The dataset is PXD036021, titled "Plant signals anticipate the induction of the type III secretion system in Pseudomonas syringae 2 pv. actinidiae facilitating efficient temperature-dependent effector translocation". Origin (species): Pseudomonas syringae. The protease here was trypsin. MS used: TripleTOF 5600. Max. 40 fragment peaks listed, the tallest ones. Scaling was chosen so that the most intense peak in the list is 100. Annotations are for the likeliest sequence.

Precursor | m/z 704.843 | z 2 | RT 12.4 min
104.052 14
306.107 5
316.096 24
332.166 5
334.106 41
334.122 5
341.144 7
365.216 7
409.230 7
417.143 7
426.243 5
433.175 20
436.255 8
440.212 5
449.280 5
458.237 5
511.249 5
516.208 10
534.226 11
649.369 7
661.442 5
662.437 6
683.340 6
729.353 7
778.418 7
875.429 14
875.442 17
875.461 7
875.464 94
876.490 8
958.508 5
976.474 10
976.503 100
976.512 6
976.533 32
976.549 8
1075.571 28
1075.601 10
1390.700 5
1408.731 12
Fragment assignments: 365.216 is y3 +AFK | 436.255 is y4 +A | 649.369 is y6 +NV | 778.418 is y7 +E | 875.461 is y8 +P | 976.512 is y9 +T | 1075.571 is y10 +V | 334.106 is b3 +DSM | 433.175 is b4 +V | 534.226 is b5 +T | 958.508 is y9-H2O | 316.096 is b3-H2O | 516.208 is b5-H2O | 306.107 is a3 | 332.166 is int. MVT | 341.144 is int. PEN | 440.212 is int. PENV | 511.249 is int. PENVA | 104.052 is immonium M
Best candidate: DSMVTPENVAAFK (99%)
PTMs: none
Backbone bonds with an ion: 7 of 12
Residues the ladder does not order: D1-M3, N8-V9, A11-K13